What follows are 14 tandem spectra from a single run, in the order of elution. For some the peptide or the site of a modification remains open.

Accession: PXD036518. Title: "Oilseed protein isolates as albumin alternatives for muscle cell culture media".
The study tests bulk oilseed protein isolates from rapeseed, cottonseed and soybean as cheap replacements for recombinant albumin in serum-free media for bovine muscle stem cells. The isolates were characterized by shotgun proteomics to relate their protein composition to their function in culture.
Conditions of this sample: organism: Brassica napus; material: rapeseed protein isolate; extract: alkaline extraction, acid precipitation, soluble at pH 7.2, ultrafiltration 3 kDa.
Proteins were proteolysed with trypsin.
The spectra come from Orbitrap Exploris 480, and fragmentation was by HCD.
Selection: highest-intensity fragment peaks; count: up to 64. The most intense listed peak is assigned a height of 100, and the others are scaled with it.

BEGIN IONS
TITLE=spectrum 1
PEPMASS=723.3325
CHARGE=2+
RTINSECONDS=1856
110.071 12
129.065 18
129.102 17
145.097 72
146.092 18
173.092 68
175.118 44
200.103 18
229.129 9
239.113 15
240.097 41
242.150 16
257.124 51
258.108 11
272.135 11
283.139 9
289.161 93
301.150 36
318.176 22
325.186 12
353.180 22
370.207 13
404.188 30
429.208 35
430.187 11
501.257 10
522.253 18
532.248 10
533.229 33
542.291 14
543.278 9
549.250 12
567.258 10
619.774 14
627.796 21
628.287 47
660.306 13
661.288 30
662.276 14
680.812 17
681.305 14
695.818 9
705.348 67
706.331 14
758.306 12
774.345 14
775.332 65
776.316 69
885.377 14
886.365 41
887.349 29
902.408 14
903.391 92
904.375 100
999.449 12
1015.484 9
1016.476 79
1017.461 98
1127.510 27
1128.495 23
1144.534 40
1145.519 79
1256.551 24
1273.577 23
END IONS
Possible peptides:
* TAQQLQN[+0.9840]QQ[+0.9840]DNR (30%)
* TAQQLQ[+0.9840]NQQ[+0.9840]DNR (30%)
* TAQQLQN[+0.9840]Q[+0.9840]QDNR (15%)
* TAQQLQNQ[+0.9840]Q[+0.9840]DNR (10%)
Fragment assignments (top candidate):
* 145.097 = a2
* 173.092 = b2
* 175.118 = y1
* 200.103 = internal AQ
* 229.129 = internal QQ-CO
* 242.150 = internal QL
* 257.124 = internal QQ
* 258.108 = internal QQ[+0.9840]
* 272.135 = y2-NH3
* 283.139 = b3-H2O
* 289.161 = y2
* 301.150 = b3
* 370.207 = internal QQL
* 404.188 = y3
* 429.208 = b4
* 533.229 = y4
* 542.291 = b5
* 628.287 = y10-H2O^2
* 661.288 = y5
* 758.306 = y6-H2O
* 776.316 = y6
* 886.365 = y7-H2O
* 887.349 = y7-NH3
* 904.375 = y7
* 999.449 = y8-H2O
* 1017.461 = y8
* 1127.510 = y9-H2O
* 1128.495 = y9-NH3
* 1145.519 = y9
* 1256.551 = y10-NH3
* 1273.577 = y10

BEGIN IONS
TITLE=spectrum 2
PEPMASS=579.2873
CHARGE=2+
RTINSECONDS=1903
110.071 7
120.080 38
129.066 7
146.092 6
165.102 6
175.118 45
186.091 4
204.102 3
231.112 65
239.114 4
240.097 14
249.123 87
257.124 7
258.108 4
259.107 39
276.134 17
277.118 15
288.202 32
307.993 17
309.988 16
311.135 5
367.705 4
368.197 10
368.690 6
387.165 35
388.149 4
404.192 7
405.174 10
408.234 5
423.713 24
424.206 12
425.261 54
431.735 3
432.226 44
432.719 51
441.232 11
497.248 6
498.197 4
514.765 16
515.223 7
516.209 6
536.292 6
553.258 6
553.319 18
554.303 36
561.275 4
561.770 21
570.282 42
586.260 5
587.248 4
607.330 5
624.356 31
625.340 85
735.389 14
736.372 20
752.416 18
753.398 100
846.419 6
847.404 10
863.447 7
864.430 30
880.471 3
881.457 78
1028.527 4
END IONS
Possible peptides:
* EFQQAQ[+0.9840]HLR (98%)
Precursor mass error: -2.1 ppm
Backbone bonds with an ion: 8 of 8
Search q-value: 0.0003
Stretches of unproven order: none
Fragment assignments:
* 110.071 = Imm-H
* 120.080 = Imm-F
* 175.118 = y1
* 249.123 = a2
* 257.124 = internal QQ
* 259.107 = b2-H2O
* 276.134 = internal FQ
* 277.118 = b2
* 288.202 = y2
* 368.690 = y6-NH3^2
* 387.165 = b3-H2O
* 388.149 = b3-NH3
* 404.192 = internal FQQ
* 405.174 = b3
* 408.234 = y3-NH3
* 425.261 = y3
* 432.719 = y7-NH3^2
* 441.232 = y7^2
* 514.765 = y8^2
* 515.223 = b4-H2O
* 516.209 = b4-NH3
* 536.292 = y4-H2O
* 554.303 = y4
* 570.282 = p-H2O^2
* 586.260 = b5-H2O
* 587.248 = b5-NH3
* 625.340 = y5
* 736.372 = y6-NH3
* 753.398 = y6
* 864.430 = y7-NH3
* 881.457 = y7
* 1028.527 = y8

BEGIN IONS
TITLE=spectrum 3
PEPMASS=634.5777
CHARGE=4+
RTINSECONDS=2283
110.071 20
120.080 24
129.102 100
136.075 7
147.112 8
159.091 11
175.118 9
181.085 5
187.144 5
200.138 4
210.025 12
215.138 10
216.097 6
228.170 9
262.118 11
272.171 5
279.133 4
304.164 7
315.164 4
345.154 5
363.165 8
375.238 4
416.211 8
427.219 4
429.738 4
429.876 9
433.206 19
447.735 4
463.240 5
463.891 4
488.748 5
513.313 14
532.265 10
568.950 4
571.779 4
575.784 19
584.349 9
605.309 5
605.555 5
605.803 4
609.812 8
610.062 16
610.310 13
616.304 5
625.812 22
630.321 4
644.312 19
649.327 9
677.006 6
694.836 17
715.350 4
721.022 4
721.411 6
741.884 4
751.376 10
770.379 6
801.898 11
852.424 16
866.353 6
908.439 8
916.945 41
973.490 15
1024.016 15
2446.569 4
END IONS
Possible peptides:
* VKFNTIETTLTHSSGP[+15.9949]ASYGRPR (70%)
Fragment assignments:
* 110.071 = Imm-H
* 120.080 = Imm-F
* 136.075 = Imm-Y
* 175.118 = y1
* 187.144 = internal TI-CO
* 215.138 = internal TI
* 216.097 = internal NT
* 228.170 = b2
* 262.118 = internal FN
* 272.171 = y2
* 345.154 = internal FNT-H2O
* 363.165 = internal FNT
* 375.238 = b3
* 429.876 = y12^3
* 488.748 = y9^2
* 532.265 = y10^2
* 575.784 = y11^2
* 609.812 = y22^4
* 610.062 = y22^4 M+1
* 610.310 = y22^4 M+2
* 630.321 = p-NH3^4
* 644.312 = y12^2
* 649.327 = y18^3
* 694.836 = y13^2
* 721.022 = y20^3
* 751.376 = y14^2
* 801.898 = y15^2
* 852.424 = y16^2
* 908.439 = y17-NH3^2
* 916.945 = y17^2
* 973.490 = y18^2
* 1024.016 = y19^2

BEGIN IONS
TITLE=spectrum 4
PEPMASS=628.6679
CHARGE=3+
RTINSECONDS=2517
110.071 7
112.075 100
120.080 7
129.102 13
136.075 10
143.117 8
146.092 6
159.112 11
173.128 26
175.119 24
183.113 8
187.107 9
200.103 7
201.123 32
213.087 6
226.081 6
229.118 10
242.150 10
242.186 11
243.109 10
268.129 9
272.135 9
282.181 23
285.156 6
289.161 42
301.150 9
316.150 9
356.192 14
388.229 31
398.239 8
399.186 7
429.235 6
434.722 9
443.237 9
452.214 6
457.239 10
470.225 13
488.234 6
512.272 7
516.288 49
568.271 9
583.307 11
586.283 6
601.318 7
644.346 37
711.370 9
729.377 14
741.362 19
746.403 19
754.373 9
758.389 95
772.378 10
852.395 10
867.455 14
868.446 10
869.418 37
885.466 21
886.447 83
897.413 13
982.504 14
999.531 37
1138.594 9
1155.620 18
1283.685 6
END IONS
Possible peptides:
* ISVETAQK[+27.9949]LQNQQVNR (90%)
Precursor mass error: -2.2 ppm
Backbone bonds with an ion: 12 of 15
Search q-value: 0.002
Stretches of unproven order: I1-S2, V3-E4, T5-A6
Fragment assignments:
* 159.112 = internal SV-CO
* 173.128 = a2
* 175.119 = y1
* 183.113 = b2-H2O
* 187.107 = internal SV
* 200.103 = internal AQ
* 201.123 = b2
* 229.118 = internal VE
* 242.150 = internal LQ
* 243.109 = internal QN
* 272.135 = y2-NH3
* 282.181 = b3-H2O
* 285.156 = internal QK[+27.9949]
* 289.161 = y2
* 301.150 = internal TAQ
* 316.150 = internal SVE
* 356.192 = internal AQK[+27.9949]
* 388.229 = y3
* 398.239 = internal QK[+27.9949]L
* 429.235 = b4
* 434.722 = b8-NH3^2
* 443.237 = b8^2
* 457.239 = internal TAQK[+27.9949]
* 512.272 = b5-H2O
* 516.288 = y4
* 583.307 = b6-H2O
* 601.318 = b6
* 644.346 = y5
* 711.370 = b7-H2O
* 729.377 = b7
* 741.362 = y6-NH3
* 758.389 = y6
* 867.455 = b8-H2O
* 868.446 = b8-NH3
* 869.418 = y7-NH3
* 885.466 = b8
* 886.447 = y7
* 982.504 = y8-NH3
* 999.531 = y8
* 1138.594 = y9-NH3
* 1155.620 = y9
* 1283.685 = y10

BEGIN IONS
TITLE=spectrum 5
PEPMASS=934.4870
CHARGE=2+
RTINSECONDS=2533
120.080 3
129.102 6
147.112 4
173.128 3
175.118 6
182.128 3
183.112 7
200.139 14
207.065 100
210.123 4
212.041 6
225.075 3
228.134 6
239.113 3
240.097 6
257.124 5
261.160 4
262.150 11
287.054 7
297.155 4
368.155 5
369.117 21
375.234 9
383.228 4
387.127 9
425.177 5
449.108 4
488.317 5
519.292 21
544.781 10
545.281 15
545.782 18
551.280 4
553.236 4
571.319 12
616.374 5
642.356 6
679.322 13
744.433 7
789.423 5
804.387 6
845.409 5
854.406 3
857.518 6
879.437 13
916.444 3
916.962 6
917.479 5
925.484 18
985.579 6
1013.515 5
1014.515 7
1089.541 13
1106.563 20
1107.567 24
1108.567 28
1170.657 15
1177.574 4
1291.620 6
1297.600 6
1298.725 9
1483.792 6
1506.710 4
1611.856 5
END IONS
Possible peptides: no confident match

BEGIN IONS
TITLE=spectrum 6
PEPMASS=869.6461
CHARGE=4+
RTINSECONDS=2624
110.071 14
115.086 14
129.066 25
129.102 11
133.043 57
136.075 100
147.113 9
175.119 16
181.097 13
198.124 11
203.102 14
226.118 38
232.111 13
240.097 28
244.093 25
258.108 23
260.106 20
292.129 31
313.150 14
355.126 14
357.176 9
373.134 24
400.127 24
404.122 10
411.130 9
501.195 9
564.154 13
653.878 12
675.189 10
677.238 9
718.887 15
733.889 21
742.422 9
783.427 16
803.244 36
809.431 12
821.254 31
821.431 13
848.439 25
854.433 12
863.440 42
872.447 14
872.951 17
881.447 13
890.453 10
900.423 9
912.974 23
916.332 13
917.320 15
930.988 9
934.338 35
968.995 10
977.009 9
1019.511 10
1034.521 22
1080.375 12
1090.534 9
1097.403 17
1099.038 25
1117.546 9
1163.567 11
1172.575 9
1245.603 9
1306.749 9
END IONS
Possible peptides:
* EQC[+57.0215]C[+57.0215]NELYQEDQVC[+57.0215]VC[+57.0215]PTLK[+162.0528]QAAKSVR (35%)
Fragment assignments:
* 133.043 = Imm-C(cam)
* 136.075 = Imm-Y
* 175.119 = y1
* 240.097 = b2-H2O
* 258.108 = b2
* 355.126 = internal QED-H2O
* 357.176 = internal NEL
* 373.134 = internal QED
* 400.127 = b3-H2O
* 404.122 = internal C[+57.0215]NE
* 501.195 = internal QEDQ
* 564.154 = internal C[+57.0215]C[+57.0215]NE
* 675.189 = b5-NH3
* 742.422 = y7-NH3
* 803.244 = b6-H2O
* 821.254 = b6
* 881.447 = y14-H2O^2
* 890.453 = y14^2
* 916.332 = b7-H2O
* 917.320 = b7-NH3
* 930.988 = y15-H2O^2
* 934.338 = b7
* 1080.375 = b8-NH3
* 1097.403 = b8
* 1117.546 = y18-NH3^2

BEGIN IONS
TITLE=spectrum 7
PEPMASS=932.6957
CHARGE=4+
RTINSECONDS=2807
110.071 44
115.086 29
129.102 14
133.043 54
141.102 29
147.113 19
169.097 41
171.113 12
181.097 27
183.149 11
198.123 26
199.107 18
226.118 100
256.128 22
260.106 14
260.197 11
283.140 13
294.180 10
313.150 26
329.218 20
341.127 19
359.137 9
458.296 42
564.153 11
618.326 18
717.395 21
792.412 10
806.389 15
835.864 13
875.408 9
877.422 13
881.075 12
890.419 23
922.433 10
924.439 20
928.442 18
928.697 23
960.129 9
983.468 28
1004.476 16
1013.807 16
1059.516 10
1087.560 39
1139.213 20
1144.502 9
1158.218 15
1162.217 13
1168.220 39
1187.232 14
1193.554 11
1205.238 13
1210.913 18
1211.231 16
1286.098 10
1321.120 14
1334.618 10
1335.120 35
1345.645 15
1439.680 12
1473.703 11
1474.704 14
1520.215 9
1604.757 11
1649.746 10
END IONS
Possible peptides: unknown

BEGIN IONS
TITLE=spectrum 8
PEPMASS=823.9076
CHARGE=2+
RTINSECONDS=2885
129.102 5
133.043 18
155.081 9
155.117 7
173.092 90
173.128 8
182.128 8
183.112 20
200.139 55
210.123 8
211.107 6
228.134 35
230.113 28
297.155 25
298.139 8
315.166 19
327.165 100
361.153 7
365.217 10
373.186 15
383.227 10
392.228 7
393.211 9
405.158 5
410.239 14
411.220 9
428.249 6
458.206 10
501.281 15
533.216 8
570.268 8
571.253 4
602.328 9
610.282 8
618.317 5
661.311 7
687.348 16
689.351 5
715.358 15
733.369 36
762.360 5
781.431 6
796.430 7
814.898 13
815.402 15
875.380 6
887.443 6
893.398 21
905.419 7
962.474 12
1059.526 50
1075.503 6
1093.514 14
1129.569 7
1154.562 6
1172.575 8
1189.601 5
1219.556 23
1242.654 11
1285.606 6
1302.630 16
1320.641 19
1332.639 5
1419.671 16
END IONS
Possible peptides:
* QVSIC[+57.0215]PFQKTMPGPG (99%)
Precursor mass error: +3.0 ppm
Backbone bonds with an ion: 11 of 14
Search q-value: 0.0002
Stretches of unproven order: Q1-V2, K9-T10, P14-G15
Fragment assignments:
* 133.043 = Imm-C(cam)
* 155.081 = y2-H2O
* 173.092 = y2
* 200.139 = a2
* 210.123 = b2-H2O
* 211.107 = b2-NH3
* 228.134 = b2
* 230.113 = y3
* 297.155 = b3-H2O
* 298.139 = b3-NH3
* 315.166 = b3
* 327.165 = y4
* 361.153 = internal SIC[+57.0215]
* 373.186 = internal PFQ
* 405.158 = internal C[+57.0215]PF
* 410.239 = b4-H2O
* 411.220 = b4-NH3
* 428.249 = b4
* 458.206 = y5
* 501.281 = internal PFQK
* 533.216 = internal C[+57.0215]PFQ
* 570.268 = b5-H2O
* 571.253 = b5-NH3
* 602.328 = internal PFQKT
* 610.282 = y11^2
* 687.348 = y7
* 733.369 = internal PFQKTM
* 814.898 = p-H2O^2
* 815.402 = y8
* 962.474 = y9
* 1059.526 = y10
* 1172.575 = b10-NH3
* 1189.601 = b10
* 1219.556 = y11
* 1302.630 = b11-H2O
* 1320.641 = b11
* 1332.639 = y12
* 1419.671 = y13

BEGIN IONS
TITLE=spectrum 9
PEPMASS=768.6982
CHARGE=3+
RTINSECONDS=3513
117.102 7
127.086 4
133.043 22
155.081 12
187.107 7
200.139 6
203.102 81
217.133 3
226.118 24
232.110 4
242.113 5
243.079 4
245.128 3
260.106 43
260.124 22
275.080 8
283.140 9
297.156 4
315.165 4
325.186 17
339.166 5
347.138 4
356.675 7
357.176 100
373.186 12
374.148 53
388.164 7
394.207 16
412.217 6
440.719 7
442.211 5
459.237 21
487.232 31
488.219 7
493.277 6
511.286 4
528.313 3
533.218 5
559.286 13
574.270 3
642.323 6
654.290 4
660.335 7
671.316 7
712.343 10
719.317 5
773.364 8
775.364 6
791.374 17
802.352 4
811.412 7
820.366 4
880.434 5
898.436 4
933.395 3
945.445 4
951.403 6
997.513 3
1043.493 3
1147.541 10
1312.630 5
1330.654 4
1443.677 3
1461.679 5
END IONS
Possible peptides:
* VC[+57.0215]NIPQVSVC[+57.0215]PFQK[+58.0055]TMPGPS (75%)
Fragment assignments:
* 127.086 = internal PG-CO
* 133.043 = Imm-C(cam)
* 155.081 = internal PG
* 187.107 = internal VS
* 203.102 = y2
* 217.133 = internal PF-CO
* 226.118 = internal PQ
* 232.110 = a2
* 242.113 = y3-H2O
* 245.128 = internal PF
* 260.106 = b2
* 260.124 = y3
* 275.080 = internal C[+57.0215]N
* 315.165 = internal QK[+58.0055]
* 325.186 = internal NIP
* 339.166 = y4-H2O
* 347.138 = internal SVC[+57.0215]
* 357.176 = y4
* 373.186 = internal PFQ
* 374.148 = b3
* 388.164 = internal C[+57.0215]NI
* 412.217 = internal PQVS
* 459.237 = a4
* 487.232 = b4
* 488.219 = y5
* 511.286 = internal PQVSV
* 533.218 = internal C[+57.0215]PFQ
* 559.286 = internal PFQK[+58.0055]
* 574.270 = y10^2
* 654.290 = y11^2
* 660.335 = internal PFQK[+58.0055]T
* 671.316 = internal PQVSVC[+57.0215]
* 712.343 = b6
* 775.364 = y7
* 791.374 = internal PFQK[+58.0055]TM
* 811.412 = b7
* 880.434 = b8-H2O
* 898.436 = b8
* 997.513 = b9
* 1147.541 = y10

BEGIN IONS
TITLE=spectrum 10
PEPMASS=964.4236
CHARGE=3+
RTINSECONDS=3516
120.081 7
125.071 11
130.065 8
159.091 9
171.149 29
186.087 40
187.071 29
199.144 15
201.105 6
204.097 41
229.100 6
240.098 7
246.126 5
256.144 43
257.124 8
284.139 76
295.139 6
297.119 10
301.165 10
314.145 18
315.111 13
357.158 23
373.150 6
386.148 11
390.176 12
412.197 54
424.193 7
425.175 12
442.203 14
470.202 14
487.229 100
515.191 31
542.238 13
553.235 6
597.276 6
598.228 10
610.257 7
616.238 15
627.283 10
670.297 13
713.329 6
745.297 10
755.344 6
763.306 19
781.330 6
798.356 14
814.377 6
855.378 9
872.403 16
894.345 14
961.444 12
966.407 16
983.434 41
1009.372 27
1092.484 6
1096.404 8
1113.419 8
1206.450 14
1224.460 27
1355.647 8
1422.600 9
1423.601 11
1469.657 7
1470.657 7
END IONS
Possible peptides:
* VVPGC[+57.0215]AETFMDSQPMQGQQQGQPWQG (90%)
Precursor mass error: +0.6 ppm
Backbone bonds with an ion: 9 of 25
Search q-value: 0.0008
Stretches of unproven order: P3-E7, D11-Q13, P14-Q22, Q25-G26
Fragment assignments:
* 120.081 = Imm-F
* 159.091 = Imm-W
* 171.149 = a2
* 186.087 = y2-H2O
* 187.071 = y2-NH3
* 199.144 = b2
* 204.097 = y2
* 314.145 = internal QGQ
* 315.111 = internal PGC[+57.0215]
* 357.158 = internal QPM
* 373.150 = y3-NH3
* 386.148 = internal PGC[+57.0215]A
* 390.176 = y3
* 412.197 = internal QPW
* 442.203 = internal QGQQ
* 470.202 = y4-NH3
* 487.229 = y4
* 515.191 = internal PGC[+57.0215]AE
* 542.238 = internal PMQGQ
* 616.238 = internal PGC[+57.0215]AET
* 670.297 = internal PMQGQQ
* 713.329 = b7
* 814.377 = b8
* 961.444 = b9
* 1092.484 = b10
* 1422.600 = b13
* 1423.601 = b13 M+1
* 1469.657 = y13
* 1470.657 = y13 M+1

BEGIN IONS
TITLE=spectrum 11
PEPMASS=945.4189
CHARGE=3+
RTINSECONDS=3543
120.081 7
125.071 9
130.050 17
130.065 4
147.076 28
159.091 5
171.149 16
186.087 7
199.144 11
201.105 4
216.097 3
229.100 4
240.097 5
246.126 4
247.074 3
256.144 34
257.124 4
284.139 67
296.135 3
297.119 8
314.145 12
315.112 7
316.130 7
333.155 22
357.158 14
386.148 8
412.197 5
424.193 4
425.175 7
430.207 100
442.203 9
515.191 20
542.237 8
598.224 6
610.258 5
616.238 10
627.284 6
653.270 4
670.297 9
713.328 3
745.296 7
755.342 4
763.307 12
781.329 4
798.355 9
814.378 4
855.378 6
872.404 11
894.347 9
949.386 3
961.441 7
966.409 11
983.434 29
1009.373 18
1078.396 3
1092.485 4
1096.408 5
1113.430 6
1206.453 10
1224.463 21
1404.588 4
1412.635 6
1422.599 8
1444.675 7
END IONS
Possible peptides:
* VVPGC[+57.0215]AETFMDSQPMQGQQQGQPWQ (90%)
Precursor mass error: +3.2 ppm
Backbone bonds with an ion: 9 of 24
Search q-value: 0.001
Stretches of unproven order: P3-E7, D11-Q13, P14-Q22
Fragment assignments:
* 120.081 = Imm-F
* 130.050 = y1-NH3
* 147.076 = y1
* 159.091 = Imm-W
* 171.149 = a2
* 199.144 = b2
* 314.145 = internal QGQ
* 315.112 = internal PGC[+57.0215]
* 316.130 = y2-NH3
* 333.155 = y2
* 357.158 = internal QPM
* 386.148 = internal PGC[+57.0215]A
* 412.197 = y3-H2O
* 430.207 = y3
* 442.203 = internal QGQQ
* 515.191 = internal PGC[+57.0215]AE
* 542.237 = internal PMQGQ
* 616.238 = internal PGC[+57.0215]AET
* 670.297 = internal PMQGQQ
* 713.328 = b7
* 814.378 = b8
* 961.441 = b9
* 1092.485 = b10
* 1404.588 = b13-H2O
* 1412.635 = y12
* 1422.599 = b13

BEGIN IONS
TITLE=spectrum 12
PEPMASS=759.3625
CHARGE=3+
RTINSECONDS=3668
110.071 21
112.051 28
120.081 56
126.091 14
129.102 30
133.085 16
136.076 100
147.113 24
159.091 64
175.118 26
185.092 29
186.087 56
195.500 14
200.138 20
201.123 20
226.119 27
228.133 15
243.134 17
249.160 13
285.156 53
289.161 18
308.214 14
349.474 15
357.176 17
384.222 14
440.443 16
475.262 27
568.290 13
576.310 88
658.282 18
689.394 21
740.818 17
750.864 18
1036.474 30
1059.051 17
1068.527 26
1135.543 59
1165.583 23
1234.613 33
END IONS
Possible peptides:
* GGLQ[+0.9840]EFTVDYPSEYITSVGGR (80%)
* GGLQEFTVDYPSEYITSVGGR as its M+1 isotope (10%)
Fragment assignments (top candidate):
* 120.081 = Imm-F
* 136.076 = Imm-Y
* 175.118 = y1
* 200.138 = a3
* 228.133 = b3
* 289.161 = y3
* 357.176 = b4
* 475.262 = y5
* 576.310 = y6
* 689.394 = y7
* 1068.527 = y10
* 1165.583 = y11

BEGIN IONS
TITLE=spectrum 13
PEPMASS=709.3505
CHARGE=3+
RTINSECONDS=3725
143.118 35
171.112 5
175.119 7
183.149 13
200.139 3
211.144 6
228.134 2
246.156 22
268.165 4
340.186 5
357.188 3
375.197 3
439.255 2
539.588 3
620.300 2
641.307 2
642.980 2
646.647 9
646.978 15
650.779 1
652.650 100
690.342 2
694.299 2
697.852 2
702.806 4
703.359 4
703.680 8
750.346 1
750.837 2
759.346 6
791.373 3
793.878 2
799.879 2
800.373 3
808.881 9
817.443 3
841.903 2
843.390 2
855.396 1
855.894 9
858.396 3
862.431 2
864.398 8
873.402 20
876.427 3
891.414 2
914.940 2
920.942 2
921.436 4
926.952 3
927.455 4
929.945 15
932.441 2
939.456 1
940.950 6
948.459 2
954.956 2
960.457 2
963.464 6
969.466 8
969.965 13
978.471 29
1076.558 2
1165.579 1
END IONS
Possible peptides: unknown

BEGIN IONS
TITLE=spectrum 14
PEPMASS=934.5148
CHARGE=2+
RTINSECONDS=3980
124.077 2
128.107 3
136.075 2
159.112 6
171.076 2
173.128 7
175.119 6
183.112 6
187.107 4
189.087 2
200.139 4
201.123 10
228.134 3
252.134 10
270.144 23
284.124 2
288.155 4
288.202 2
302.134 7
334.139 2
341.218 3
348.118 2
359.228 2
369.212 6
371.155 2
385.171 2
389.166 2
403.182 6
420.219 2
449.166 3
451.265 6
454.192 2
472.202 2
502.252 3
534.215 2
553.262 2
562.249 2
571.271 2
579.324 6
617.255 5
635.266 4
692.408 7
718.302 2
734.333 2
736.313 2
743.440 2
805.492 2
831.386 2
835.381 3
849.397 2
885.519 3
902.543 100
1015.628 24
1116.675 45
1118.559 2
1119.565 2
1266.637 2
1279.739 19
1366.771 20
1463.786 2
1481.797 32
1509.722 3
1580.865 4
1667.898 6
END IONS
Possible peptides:
* VTSVN[+0.9840]SYTLPILQYIR (99%)
Precursor mass error: +3.2 ppm
Backbone bonds with an ion: 14 of 15
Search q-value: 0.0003
Stretches of unproven order: V1-T2
Fragment assignments:
* 136.075 = Imm-Y
* 159.112 = internal SV-CO
* 171.076 = internal TS-H2O
* 173.128 = a2
* 175.119 = y1
* 183.112 = b2-H2O
* 187.107 = internal SV
* 189.087 = internal TS
* 201.123 = b2
* 270.144 = b3-H2O
* 284.124 = internal SVN[+0.9840]-H2O
* 288.155 = b3
* 288.202 = y2
* 302.134 = internal SVN[+0.9840]
* 369.212 = b4-H2O
* 389.166 = internal SVN[+0.9840]S
* 403.182 = internal TSVN[+0.9840]
* 451.265 = y3
* 502.252 = b5
* 571.271 = b6-H2O
* 579.324 = y4
* 692.408 = y5
* 734.333 = b7-H2O
* 805.492 = y6
* 835.381 = b8-H2O
* 885.519 = y7-NH3
* 902.543 = y7
* 1015.628 = y8
* 1116.675 = y9
* 1279.739 = y10
* 1366.771 = y11
* 1463.786 = y12-H2O
* 1481.797 = y12
* 1580.865 = y13
* 1667.898 = y14